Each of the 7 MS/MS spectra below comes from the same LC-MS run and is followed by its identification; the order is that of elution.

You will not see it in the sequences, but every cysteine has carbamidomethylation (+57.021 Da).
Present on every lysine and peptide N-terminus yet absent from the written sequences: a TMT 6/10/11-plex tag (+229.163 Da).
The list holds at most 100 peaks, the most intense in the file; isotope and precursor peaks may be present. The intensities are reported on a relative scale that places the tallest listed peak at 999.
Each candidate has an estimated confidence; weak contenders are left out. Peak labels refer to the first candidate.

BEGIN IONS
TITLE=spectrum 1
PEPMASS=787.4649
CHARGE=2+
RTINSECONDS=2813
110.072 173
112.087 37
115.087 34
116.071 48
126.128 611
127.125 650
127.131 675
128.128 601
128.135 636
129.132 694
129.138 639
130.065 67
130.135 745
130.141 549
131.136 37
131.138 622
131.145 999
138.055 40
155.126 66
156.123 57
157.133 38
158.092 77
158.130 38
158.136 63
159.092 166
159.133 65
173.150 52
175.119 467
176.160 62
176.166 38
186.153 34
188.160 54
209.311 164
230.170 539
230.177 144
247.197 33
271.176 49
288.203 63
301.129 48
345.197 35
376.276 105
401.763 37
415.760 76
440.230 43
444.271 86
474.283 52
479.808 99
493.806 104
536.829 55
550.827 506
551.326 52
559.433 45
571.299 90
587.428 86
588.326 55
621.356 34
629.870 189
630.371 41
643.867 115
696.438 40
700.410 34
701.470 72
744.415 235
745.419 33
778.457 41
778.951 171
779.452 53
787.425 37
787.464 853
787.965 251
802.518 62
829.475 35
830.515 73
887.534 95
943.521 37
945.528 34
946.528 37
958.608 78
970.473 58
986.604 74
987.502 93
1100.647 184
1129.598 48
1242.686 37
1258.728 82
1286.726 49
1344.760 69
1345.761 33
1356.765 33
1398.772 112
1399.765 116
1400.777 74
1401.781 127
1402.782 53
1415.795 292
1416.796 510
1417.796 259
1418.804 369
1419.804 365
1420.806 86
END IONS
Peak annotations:
ion	m/z
reporter	131.145
precursor++	787.464
reporter	130.135
reporter	129.132
reporter	127.131
reporter	127.125
reporter	129.138
reporter	128.135
reporter	131.138
reporter	126.128
reporter	128.128
reporter	130.141
whole tag	230.170
b6++	550.827
y1	175.119
precursor++ 13C	787.965
y6	744.415
b6	1100.647
precursor-NH3++	778.951
imm W	159.092
b7++	643.867
b5++	493.806
b4	887.534
y8	987.502
y4-NH3	571.299
b1	587.428
b4++	444.271
a7	1258.728
a5	958.608
y1-NH3	158.092
b5	986.604
b3	830.515
b2	701.470
y2	288.203
a3	802.518
y8-NH3	970.473
y4	588.326
precursor-NH3++ 13C	779.452
b6++ 13C	551.326
y3	474.283
y2-NH3	271.176
b7	1286.726
a1	559.433
precursor-H2O++	778.457
imm R-NH3	112.087
reporter	131.136
b8++	700.410
y6 13C	745.419
Best candidate: KNEGVNWLR (99%)
Error: +0.7 ppm
Protein match: Charged multivesicular body protein 1a (CHMP1A, Q9HD42)
Order not fixed by the main ion series: none

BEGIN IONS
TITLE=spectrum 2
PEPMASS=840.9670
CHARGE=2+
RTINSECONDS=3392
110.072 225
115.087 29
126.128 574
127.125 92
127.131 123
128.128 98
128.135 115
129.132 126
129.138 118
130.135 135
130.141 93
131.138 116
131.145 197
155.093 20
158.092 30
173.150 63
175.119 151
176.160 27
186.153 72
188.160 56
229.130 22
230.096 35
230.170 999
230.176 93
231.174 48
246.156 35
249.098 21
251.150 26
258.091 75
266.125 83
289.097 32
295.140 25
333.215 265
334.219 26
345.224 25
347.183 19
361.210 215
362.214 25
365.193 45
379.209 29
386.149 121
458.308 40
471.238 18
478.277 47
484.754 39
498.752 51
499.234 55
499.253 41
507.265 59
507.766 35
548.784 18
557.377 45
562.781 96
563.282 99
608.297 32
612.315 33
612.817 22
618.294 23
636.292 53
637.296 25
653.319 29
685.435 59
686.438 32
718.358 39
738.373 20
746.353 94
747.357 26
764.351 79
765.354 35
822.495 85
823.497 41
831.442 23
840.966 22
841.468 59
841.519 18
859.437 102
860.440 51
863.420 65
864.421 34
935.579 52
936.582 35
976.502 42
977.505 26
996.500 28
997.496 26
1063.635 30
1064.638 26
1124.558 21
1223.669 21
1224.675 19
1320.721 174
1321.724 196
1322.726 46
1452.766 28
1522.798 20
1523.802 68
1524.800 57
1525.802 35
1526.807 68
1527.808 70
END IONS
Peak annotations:
ion	m/z
whole tag	230.170
reporter	126.128
a1	333.215
imm H	110.072
b1	361.210
reporter	131.145
y11 13C	1321.724
y11	1320.721
y1	175.119
reporter	130.135
reporter	129.132
reporter	127.131
int PCQ	386.149
reporter	129.138
reporter	131.138
reporter	128.135
b5	859.437
b7++ 13C	563.282
reporter	128.128
b7++	562.781
b4	746.353
reporter	130.141
reporter	127.125
y7	822.495
int PCQLHQ	764.351
y6	685.435
int QLHQ	507.265
int PCQL	499.234
int PCQLH	636.292
y8	935.579
b6++	498.752
b5 13C	860.440
whole tag 13C	231.174
int LHQV	478.277
y11 13C2	1322.726
y5	557.377
int HQV	365.193
y7 13C	823.497
b6++ 13C	499.253
y4	458.308
a4	718.358
y8 13C	936.582
int PCQLHQ 13C	765.354
y2	246.156
b8++	612.315
y6 13C	686.438
y9	1063.635
y1-NH3	158.092
int QLH	379.209
b6	996.500
b4 13C	747.357
b6 13C	997.496
a1 13C	334.219
y9 13C	1064.638
y3	345.224
int PCQLH 13C	637.296
b1 13C	362.214
a5	831.442
b3	618.294
precursor++	840.966
y2-NH3	229.130
b8++ 13C	612.817
b7	1124.558
y10	1223.669
y10 13C	1224.675
Best candidate: MPCQLHQVIVAR (99%)
Error: +1.7 ppm
Protein match: Calpain-2 catalytic subunit (CAPN2, P17655)
Order not fixed by the main ion series: none

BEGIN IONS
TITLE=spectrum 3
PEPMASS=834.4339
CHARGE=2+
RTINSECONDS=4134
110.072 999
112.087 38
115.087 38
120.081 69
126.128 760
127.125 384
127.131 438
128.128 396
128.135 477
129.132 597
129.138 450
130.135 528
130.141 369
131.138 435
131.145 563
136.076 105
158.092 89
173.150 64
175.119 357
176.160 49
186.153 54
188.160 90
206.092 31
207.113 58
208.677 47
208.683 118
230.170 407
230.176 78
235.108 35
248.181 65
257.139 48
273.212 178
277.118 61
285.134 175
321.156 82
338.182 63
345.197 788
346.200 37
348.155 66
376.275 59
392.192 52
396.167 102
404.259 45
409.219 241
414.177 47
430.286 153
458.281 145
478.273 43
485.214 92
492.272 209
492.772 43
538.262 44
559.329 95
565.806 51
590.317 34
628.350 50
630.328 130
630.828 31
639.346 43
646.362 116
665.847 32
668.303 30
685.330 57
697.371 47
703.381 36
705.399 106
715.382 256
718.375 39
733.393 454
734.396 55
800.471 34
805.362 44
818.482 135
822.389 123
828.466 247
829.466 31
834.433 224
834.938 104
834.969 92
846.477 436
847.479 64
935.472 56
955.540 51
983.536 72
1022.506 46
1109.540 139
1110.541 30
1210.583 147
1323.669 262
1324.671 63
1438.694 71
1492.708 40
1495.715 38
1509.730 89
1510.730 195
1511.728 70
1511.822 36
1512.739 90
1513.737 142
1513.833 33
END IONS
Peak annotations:
ion	m/z
imm H	110.072
b1	345.197
reporter	126.128
reporter	129.132
reporter	131.145
reporter	130.135
reporter	128.135
b5	733.393
reporter	129.138
reporter	127.131
b6	846.477
reporter	131.138
whole tag	230.170
reporter	128.128
reporter	127.125
reporter	130.141
y1	175.119
y11	1323.669
b5-H2O	715.382
b6-H2O	828.466
y3	409.219
precursor++	834.433
b7++	492.272
int HF	285.134
a2	430.286
y10	1210.583
b2	458.281
y9	1109.540
a6	818.482
b9++	630.328
y6	822.389
b4	646.362
a5	705.399
imm Y	136.076
precursor++ 13C	834.938
int HFE-H2O	396.167
b3	559.329
int HFEA	485.214
y1-NH3	158.092
y2-NH3	321.156
b7	983.536
imm F	120.081
int FEA	348.155
b6 13C	847.479
y2	338.182
y11 13C	1324.671
int FE	277.118
int AY-CO	207.113
y5	685.330
y7	935.472
b5 13C	734.396
y3-NH3	392.192
b8++	565.806
a7	955.540
b4-H2O	628.350
int HF-CO	257.139
int HFE	414.177
y8	1022.506
y6-NH3	805.362
y4	538.262
b7++ 13C	492.772
imm R-NH3	112.087
b1 13C	346.200
int AY	235.108
b10++	665.847
b6-H2O 13C	829.466
b9++ 13C	630.828
y5-NH3	668.303
y9 13C	1110.541
Best candidate: DITSSIHFEAYR (99%)
Error: +0.9 ppm
Protein match: Septin-9 (SEPTIN9, Q9UHD8)
Order not fixed by the main ion series: none

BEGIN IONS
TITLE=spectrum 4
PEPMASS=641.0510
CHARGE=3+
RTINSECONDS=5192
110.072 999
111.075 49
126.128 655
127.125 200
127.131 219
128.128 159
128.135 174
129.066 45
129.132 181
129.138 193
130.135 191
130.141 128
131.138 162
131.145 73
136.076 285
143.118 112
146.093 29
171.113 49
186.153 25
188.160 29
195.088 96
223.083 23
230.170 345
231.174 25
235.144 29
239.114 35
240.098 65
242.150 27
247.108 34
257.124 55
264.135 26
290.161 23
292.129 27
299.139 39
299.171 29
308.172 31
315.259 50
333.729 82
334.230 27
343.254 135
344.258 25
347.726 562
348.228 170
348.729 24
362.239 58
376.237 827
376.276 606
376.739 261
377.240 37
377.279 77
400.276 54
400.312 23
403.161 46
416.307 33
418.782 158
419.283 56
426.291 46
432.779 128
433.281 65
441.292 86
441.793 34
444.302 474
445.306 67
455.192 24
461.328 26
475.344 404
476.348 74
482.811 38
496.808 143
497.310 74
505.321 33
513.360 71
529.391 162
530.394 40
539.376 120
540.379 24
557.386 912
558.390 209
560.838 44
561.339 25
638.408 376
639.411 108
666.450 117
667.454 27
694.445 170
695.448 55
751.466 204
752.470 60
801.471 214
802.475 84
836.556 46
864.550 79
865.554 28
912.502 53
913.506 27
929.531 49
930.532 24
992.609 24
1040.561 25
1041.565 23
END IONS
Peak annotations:
ion	m/z
imm H	110.072
b3	557.386
b5++	376.237
reporter	126.128
y1	376.276
b4++	347.726
b2	444.302
y2	475.344
y3	638.408
whole tag	230.170
imm Y	136.076
b5++ 13C	376.739
reporter	127.131
y4	801.471
b3 13C	558.390
b5	751.466
reporter	127.125
reporter	129.138
reporter	130.135
reporter	129.132
reporter	128.135
b4	694.445
b4++ 13C	348.228
reporter	131.138
a3	529.391
reporter	128.128
b7++	496.808
b1	343.254
reporter	130.141
b6++	432.779
b3-H2O	539.376
a4	666.450
int GL-CO	143.118
y3 13C	639.411
int HG	195.088
y4 13C	802.475
b6	864.550
y1 13C	377.279
y2 13C	476.348
b7++ 13C	497.310
reporter	131.145
b2 13C	445.306
b6++ 13C	433.281
b5 13C	752.470
b4 13C	695.448
int QQ	257.124
y5-NH3	912.502
a1	315.259
int GL	171.113
y5	929.531
imm H 13C	111.075
b2-H2O	426.291
a6	836.556
b8++	560.838
a3 13C	530.394
b5++ 13C2	377.240
a2	416.307
int LHG	308.172
int GLQ	299.171
b6 13C	865.554
y5-NH3 13C	913.506
a4 13C	667.454
int QY	292.129
int LQ	242.150
int QY-CO	264.135
b1 13C	344.258
whole tag 13C	231.174
b8++ 13C	561.339
y6-NH3	1040.561
y5 13C	930.532
int QYY	455.192
b4++ 13C2	348.729
b7	992.609
b3-H2O 13C	540.379
y6-NH3 13C	1041.565
Best candidate: LTLHGLQQYYVK (99%)
Error: +3.8 ppm
Order not fixed by the main ion series: none

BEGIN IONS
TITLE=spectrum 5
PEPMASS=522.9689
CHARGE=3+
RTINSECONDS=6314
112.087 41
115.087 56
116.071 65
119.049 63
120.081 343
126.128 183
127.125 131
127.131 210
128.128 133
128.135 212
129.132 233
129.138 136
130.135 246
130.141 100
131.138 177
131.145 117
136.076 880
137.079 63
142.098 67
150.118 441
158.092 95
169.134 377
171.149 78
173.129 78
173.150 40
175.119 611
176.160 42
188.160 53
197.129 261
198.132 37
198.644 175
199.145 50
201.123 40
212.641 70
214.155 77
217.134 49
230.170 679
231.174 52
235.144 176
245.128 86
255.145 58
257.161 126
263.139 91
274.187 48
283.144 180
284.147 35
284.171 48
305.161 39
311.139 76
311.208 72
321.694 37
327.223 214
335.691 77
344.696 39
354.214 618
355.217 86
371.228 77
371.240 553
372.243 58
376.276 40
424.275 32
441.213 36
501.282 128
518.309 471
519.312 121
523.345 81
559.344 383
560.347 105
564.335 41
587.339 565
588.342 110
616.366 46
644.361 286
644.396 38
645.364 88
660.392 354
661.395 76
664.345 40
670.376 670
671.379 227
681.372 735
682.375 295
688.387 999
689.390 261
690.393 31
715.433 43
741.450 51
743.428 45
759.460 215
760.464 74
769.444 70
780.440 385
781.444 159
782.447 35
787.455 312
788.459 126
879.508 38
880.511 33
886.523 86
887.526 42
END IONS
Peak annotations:
ion	m/z
b4	688.387
imm Y	136.076
y5	681.372
whole tag	230.170
b4-H2O	670.376
y3-NH3	354.214
y1	175.119
b3	587.339
y3	371.240
y4	518.309
y6	780.440
a3	559.344
int PV-CO	169.134
a4	660.392
imm F	120.081
b5	787.455
y5 13C	682.375
int PV	197.129
b4 13C	689.390
reporter	130.135
reporter	129.132
b4-H2O 13C	671.379
a5	759.460
b1	327.223
reporter	128.135
reporter	127.131
reporter	126.128
int YF-CO	283.144
reporter	131.138
int VY-CO	235.144
y6 13C	781.444
reporter	129.138
reporter	128.128
reporter	127.125
y4-NH3	501.282
y2-NH3	257.161
b5 13C	788.459
y4 13C	519.312
reporter	131.145
b3 13C	588.342
a3 13C	560.347
reporter	130.141
y1-NH3	158.092
int VY	263.139
int FP	245.128
b6	886.523
y3-NH3 13C	355.217
int TV-CO	173.129
int VV-CO	171.149
int YF	311.139
a4 13C	661.395
a5 13C	760.464
b5-H2O	769.444
imm Y 13C	137.079
y3 13C	372.243
whole tag 13C	231.174
int VV	199.145
int FP-CO	217.134
y2	274.187
b6 13C	887.526
imm R-NH3	112.087
y5-NH3	664.345
int TV	201.123
y7	879.508
int PV 13C	198.132
int YF-CO 13C	284.147
y6 13C2	782.447
y7 13C	880.511
b2	424.275
b4 13C2	690.393
Best candidate: PPYTVVYFPVR (99%)
Error: +2.5 ppm
Protein match: Glutathione S-transferase P (GSTP1, P09211)
Order not fixed by the main ion series: none

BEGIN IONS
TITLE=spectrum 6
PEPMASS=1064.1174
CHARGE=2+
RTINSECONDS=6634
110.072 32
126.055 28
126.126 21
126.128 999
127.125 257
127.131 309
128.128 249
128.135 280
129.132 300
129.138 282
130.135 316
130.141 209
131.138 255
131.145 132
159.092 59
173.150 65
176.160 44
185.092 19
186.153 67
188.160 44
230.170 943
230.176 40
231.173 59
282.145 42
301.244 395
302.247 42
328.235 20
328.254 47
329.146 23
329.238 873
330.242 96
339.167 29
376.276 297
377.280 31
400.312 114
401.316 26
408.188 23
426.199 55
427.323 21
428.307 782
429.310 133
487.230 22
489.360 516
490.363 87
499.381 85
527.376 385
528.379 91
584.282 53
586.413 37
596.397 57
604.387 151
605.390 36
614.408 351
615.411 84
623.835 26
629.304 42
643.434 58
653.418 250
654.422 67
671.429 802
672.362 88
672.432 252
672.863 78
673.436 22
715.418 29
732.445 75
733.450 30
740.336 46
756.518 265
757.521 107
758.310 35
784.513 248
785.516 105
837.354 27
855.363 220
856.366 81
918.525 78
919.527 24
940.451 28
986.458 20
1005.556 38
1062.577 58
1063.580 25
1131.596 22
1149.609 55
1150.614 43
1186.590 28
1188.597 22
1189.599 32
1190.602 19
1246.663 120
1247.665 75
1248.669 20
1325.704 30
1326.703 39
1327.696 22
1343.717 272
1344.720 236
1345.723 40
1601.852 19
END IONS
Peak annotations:
ion	m/z
reporter	126.128
whole tag	230.170
b1	329.238
b5	671.429
b2	428.307
y2	489.360
a1	301.244
b3	527.376
b4	614.408
reporter	130.135
reporter	127.131
reporter	129.132
y1	376.276
reporter	129.138
reporter	128.135
y10	1343.717
a6	756.518
reporter	127.125
reporter	131.138
b5 13C	672.432
b5-H2O	653.418
reporter	128.128
b6	784.513
y10 13C	1344.720
reporter	130.141
y3	604.387
b2 13C	429.310
reporter	131.145
y9	1246.663
a2	400.312
a6 13C	757.521
b6 13C	785.516
b1 13C	330.242
b3 13C	528.379
y10++	672.362
y2 13C	490.363
a3	499.381
b4 13C	615.411
y10++ 13C	672.863
y5	918.525
y9 13C	1247.665
y4	732.445
b5-H2O 13C	654.422
imm W	159.092
whole tag 13C	231.173
a5	643.434
b4-H2O	596.397
int PPSGS	426.199
y8	1149.609
y8 13C	1150.614
int PPS	282.145
a1 13C	302.247
y10 13C2	1345.723
y10-H2O 13C	1326.703
y6	1005.556
a4	586.413
y3 13C	605.390
y1 13C	377.280
y10-H2O	1325.704
y4 13C	733.450
int PPSG	339.167
y4-NH3	715.418
a2 13C	401.316
y9++	623.835
y5 13C	919.527
int PSGS	329.146
y8-H2O	1131.596
b5 13C2	673.436
y10-H2O 13C2	1327.696
reporter	126.126
y9 13C2	1248.669
int PS	185.092
Best candidate: VVVSGLPPSGSWQDLK (99%)
Error: +2.9 ppm
Protein match: Serine/arginine-rich splicing factor 1 (SRSF1, Q07955)
Order not fixed by the main ion series: S9-G10

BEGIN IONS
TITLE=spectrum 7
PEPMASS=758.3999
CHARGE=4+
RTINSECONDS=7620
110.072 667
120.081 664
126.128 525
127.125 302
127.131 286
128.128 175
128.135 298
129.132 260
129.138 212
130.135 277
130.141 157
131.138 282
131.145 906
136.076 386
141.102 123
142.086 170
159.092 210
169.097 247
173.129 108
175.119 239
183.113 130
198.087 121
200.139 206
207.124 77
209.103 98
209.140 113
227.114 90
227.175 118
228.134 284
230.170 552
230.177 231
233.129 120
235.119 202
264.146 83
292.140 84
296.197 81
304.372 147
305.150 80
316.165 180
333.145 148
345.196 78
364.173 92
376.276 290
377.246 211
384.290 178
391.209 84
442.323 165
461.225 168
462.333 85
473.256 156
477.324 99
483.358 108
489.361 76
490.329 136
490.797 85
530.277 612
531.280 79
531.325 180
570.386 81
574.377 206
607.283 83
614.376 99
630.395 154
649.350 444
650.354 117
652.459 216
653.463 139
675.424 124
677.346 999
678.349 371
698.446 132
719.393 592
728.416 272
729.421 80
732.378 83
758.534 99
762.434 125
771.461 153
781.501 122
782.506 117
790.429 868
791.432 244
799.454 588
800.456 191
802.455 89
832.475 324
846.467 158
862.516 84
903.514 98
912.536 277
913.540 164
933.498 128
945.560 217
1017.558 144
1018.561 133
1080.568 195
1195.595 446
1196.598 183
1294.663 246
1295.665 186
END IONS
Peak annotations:
ion	m/z
b5	677.346
reporter	131.145
b6	790.429
imm H	110.072
imm F	120.081
b4	530.277
whole tag	230.170
reporter	126.128
y11	1195.595
a5	649.350
b5 13C	678.349
reporter	127.125
reporter	128.135
reporter	127.131
reporter	131.138
reporter	130.135
reporter	129.132
y12	1294.663
b6 13C	791.432
y1	175.119
reporter	129.138
y10	1080.568
y12 13C	1295.665
y11 13C	1196.598
y5	531.325
reporter	128.128
y8	846.467
reporter	130.141
b3	473.256
y6	630.395
b8	1017.558
b8 13C	1018.561
y9	933.498
a6	762.434
a5 13C	650.354
b7	903.514
int PGH	292.140
int PGHV	391.209
b4 13C	531.280
b1	345.196
Best candidate: DGAGFLINLIDSPGHVDFSSEVTAALR (99%)
Error: +1.4 ppm
Protein match: Elongation factor 2 (EEF2, P13639)
Order not fixed by the main ion series: G2-A3, L9-H15, S20-E21, T23-L26

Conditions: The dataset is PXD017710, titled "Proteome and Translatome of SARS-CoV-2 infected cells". The biological material was derived from Homo sapiens. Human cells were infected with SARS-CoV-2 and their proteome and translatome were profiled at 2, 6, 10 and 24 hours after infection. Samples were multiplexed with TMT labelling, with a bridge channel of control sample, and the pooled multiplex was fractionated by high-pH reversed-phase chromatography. Sample conditions: run type: fraction series; material: cells; fraction: 7. Digestion protease: trypsin. Instrument: Q Exactive HF; fragmentation: HCD.